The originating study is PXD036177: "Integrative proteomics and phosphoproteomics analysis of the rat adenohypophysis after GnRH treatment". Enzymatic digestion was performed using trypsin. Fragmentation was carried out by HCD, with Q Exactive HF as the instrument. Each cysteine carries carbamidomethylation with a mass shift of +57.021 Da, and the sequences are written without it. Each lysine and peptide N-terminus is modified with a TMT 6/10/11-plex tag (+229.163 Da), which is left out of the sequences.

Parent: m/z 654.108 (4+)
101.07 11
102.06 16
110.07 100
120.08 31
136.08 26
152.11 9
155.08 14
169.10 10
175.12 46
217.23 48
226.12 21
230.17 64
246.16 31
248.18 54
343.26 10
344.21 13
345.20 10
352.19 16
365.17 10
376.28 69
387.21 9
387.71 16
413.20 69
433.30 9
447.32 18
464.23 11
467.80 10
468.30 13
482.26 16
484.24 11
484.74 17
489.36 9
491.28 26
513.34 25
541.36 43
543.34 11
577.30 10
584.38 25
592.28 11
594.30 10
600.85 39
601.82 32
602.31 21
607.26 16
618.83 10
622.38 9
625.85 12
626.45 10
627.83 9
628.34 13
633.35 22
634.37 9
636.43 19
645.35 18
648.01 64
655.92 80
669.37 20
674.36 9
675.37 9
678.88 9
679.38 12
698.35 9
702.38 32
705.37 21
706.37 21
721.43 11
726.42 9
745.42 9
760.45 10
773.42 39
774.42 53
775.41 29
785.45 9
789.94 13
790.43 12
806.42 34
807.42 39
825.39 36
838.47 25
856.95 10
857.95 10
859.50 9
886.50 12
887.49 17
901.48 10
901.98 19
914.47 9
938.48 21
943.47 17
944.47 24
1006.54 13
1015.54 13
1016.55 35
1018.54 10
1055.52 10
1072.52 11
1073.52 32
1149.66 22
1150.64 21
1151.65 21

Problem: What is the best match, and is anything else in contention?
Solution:
1) DHVEDLPGALSTLSDLHAHK (0.99)

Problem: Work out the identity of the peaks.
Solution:
E immonium	102.06
H immonium	110.07
internal PGA	226.12
cleaved tag	230.17
b1	345.20
y1	376.28
b5++	413.20
b2	482.26
y2	513.34
y9++	625.85
y10++	669.37
y4	721.43
y13++	789.94
b5	825.39
y14++	838.47
y15-NH3++	886.50
b6	938.48
y8	1149.66

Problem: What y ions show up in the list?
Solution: y1, y2, y4, y8, y9, y10, y13 and y14.

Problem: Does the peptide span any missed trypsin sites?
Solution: It has none.